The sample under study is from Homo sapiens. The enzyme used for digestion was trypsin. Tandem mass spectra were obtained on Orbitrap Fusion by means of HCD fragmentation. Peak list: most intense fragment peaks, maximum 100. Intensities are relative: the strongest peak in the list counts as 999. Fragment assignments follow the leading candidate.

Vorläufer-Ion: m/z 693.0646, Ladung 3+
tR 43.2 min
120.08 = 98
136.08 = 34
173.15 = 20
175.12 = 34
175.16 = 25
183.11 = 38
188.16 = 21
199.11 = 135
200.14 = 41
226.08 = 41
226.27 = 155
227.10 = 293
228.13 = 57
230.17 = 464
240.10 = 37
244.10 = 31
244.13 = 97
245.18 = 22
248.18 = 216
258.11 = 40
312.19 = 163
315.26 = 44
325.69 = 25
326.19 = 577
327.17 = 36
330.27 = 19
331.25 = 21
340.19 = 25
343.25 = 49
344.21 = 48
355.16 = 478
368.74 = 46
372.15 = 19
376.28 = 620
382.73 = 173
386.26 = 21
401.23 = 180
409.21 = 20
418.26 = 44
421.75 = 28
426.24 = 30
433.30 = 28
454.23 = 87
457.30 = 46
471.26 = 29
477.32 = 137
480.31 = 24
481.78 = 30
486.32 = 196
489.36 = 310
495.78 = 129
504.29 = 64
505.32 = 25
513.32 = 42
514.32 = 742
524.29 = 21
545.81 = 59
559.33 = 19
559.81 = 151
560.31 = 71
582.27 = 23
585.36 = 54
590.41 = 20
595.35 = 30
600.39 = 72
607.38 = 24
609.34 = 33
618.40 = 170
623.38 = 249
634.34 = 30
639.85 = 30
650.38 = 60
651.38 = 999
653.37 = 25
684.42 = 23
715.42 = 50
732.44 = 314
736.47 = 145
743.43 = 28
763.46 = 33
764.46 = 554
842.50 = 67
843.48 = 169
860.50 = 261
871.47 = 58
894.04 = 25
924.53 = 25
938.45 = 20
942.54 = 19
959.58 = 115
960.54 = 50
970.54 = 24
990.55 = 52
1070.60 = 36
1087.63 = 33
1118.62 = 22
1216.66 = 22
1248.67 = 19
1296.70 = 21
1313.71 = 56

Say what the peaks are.
199.11 -> int. PE-CO; 200.14 -> int. QV-CO; 227.10 -> int. PE; 228.13 -> int. QV; 230.17 -> tag ion; 240.10 -> int. EQ-H2O; 245.18 -> y2++; 258.11 -> int. EQ; 326.19 -> b4++; 344.21 -> b1; 355.16 -> int. PEQ; 372.15 -> int. QNE; 376.28 -> y1; 382.73 -> b5++; 401.23 -> b2; 421.75 -> y5-H2O++; 454.23 -> int. PEQV; 486.32 -> a3; 489.36 -> y2; 495.78 -> b7++; 514.32 -> b3; 559.81 -> b8++; 600.39 -> y3-H2O; 609.34 -> b9++; 618.40 -> y3; 623.38 -> a4; 634.34 -> b4-NH3; 651.38 -> b4; 715.42 -> y4-NH3; 732.44 -> y4; 736.47 -> a5; 764.46 -> b5; 842.50 -> y5-H2O; 843.48 -> y5-NH3; 860.50 -> y5; 942.54 -> y6-NH3; 959.58 -> y6; 990.55 -> b7; 1070.60 -> y7-NH3; 1087.63 -> y7; 1118.62 -> b8; 1296.70 -> y9-NH3; 1313.71 -> y9

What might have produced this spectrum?
[TMT6plex]-NGLHLPEQVQNEIK[TMT6plex]
Assignment confidence: 99%